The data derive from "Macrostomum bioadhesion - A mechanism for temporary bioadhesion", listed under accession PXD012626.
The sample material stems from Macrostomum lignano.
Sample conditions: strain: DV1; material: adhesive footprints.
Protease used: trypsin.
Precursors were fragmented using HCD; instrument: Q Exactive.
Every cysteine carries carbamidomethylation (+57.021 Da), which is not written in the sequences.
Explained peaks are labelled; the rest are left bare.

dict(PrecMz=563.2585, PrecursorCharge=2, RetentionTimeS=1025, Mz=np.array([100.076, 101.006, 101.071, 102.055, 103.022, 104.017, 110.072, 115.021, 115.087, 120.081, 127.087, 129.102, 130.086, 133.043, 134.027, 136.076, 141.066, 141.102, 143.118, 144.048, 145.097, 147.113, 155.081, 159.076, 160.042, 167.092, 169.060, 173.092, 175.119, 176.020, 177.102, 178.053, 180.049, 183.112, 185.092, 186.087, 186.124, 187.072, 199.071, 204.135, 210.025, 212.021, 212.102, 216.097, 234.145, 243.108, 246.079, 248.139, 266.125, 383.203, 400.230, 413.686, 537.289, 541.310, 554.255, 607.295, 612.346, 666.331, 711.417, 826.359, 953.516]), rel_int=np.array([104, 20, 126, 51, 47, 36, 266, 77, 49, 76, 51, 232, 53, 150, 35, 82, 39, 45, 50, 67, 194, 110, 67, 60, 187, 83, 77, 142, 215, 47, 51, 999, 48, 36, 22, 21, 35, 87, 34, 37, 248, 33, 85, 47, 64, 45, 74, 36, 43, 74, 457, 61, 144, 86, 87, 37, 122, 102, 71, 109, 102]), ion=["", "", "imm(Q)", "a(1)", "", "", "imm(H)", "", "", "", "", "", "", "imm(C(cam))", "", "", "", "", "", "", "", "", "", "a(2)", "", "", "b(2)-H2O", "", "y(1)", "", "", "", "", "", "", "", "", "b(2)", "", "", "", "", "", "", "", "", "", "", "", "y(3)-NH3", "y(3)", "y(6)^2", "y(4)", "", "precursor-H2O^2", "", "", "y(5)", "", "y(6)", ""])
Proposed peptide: EGLCEHPQR
How sure: high
Molecular formula: C45H72N16O16S
Calculated mass: 1124.5033 Da
Precursor mass error: -0.7 ppm
Share of listed intensity explained: 33%
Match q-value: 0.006
Residues whose order the peaks leave open: E1-G2, P7-Q8